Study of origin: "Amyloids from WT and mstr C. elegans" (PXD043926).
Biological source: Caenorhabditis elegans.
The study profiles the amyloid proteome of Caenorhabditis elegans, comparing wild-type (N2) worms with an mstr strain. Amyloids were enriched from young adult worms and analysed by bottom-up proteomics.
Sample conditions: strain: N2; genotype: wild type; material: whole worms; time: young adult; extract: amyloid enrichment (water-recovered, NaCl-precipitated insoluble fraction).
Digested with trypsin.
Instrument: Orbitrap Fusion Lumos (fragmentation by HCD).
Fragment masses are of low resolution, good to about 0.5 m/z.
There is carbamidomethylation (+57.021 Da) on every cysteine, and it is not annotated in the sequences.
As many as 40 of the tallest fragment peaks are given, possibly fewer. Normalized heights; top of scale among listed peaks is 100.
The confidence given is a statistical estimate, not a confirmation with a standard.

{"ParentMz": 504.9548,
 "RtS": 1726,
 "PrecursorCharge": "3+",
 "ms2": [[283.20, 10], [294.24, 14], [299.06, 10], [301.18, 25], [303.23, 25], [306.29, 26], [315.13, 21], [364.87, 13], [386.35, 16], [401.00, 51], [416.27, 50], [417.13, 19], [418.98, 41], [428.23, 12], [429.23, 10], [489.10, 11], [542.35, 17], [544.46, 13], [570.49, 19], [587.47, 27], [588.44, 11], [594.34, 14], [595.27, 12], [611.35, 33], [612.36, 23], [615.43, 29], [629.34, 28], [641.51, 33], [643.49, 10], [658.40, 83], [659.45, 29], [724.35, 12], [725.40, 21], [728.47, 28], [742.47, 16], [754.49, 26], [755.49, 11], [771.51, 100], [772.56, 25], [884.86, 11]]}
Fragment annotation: 303.23 -> y2, 416.27 -> y3, 587.47 -> y4, 294.24 -> y4(2+), 658.40 -> y5, 771.51 -> y6, 386.35 -> y6(2+), 401.00 -> y10(3+), 542.35 -> b5, 629.34 -> b6, 315.13 -> b6(2+), 742.47 -> b7, 754.49 -> y6-NH3, 611.35 -> b6-H2O, 306.29 -> b6-H2O(2+), 428.23 -> b4 or b8(2+), 417.13 -> y3 iso1, 588.44 -> y4 iso1, 659.45 -> y5 iso1, 755.49 -> y6-NH3 iso1, 772.56 -> y6 iso1
Putative IDs:
  LAENNSIIAK(carb)LQR, 0.90
Mods: carbamylation on K10
Elemental formula: C64H113N21O21
Mass error: +0.4 ppm
Matched intensity: 65%
Protein match: Myosin-3 (myo-3, P12844)
Position in protein: 1107-1119